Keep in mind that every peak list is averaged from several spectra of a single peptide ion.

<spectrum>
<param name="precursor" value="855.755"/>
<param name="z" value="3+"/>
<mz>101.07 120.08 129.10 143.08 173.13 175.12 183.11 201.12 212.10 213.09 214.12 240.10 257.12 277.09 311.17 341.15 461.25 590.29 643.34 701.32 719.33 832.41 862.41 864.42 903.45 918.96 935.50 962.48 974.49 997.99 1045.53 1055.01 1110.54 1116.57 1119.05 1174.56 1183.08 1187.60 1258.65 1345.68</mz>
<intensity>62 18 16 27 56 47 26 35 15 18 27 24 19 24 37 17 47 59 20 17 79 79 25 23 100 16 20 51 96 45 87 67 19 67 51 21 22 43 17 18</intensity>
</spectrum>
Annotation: imm Q 101.07; AA internal 143.08; a2 173.13; y1 175.12; b2-H2O 183.11; b2 201.12; AAA internal 214.12; QQ internal 257.12; b3-H2O 311.17; y4 461.25; y5 590.29; y6-H2O 701.32; y6 719.33; y7 832.41; y17++ 862.41; y8 903.45; y18++ 918.96; y19++ 962.48; y9 974.49; y20++ 997.99; y10 1045.53; y21++ 1055.01; y22-NH3++ 1110.54; y11 1116.57; y22++ 1119.05; y23-NH3++ 1174.56; y23++ 1183.08; y12 1187.60; y14 1345.68
ID: VTQQNASLVQESAAAAAALEEQASR plus a sodium ion in place of a proton (+21.982 Da), site not determined (99%)
Protein's organism: Escherichia coli

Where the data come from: The sample derives from Escherichia coli. Fragmentation = HCD.